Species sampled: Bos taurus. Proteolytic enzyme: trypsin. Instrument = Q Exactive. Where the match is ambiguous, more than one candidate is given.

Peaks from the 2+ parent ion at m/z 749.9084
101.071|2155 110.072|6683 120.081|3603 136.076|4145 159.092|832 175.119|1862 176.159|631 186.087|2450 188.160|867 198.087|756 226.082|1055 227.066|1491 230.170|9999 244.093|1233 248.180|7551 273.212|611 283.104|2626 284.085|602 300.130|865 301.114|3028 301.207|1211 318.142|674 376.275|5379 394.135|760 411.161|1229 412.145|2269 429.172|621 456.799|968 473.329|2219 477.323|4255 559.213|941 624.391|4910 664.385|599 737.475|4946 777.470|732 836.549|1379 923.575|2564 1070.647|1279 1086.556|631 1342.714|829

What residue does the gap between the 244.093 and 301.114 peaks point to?
They sit 57.021 apart, and that matches glycine (G) (residue mass 57.021).

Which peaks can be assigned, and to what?
376.28 (y1+), 477.32 (y2+), 624.39 (y3+), 737.48 (y4+), 836.55 (y5+), 923.58 (y6+), 1070.65 (y7+), 244.09 (b2+), 301.11 (b3+), 429.17 (b4+), 226.08 (b2-H2O+), 227.07 (b2-NH3+), 283.10 (b3-H2O+), 284.09 (b3-NH3+), 411.16 (b4-H2O+), 412.15 (b4-NH3+), 559.21 (b5-NH3+), 101.07 (a1+), 186.09 (int(GQ)), 120.08 (immonium F), 230.17 (intact tag)

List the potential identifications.
QDGQFSVLFTK[+229.1629]
Confidence: 0.99

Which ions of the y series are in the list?
y1, y2, y3, y4, y5, y6 and y7.

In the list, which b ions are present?
b2, b3 and b4.

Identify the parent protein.
Alpha-2-HS-glycoprotein (AHSG, P12763), residues 121 to 131.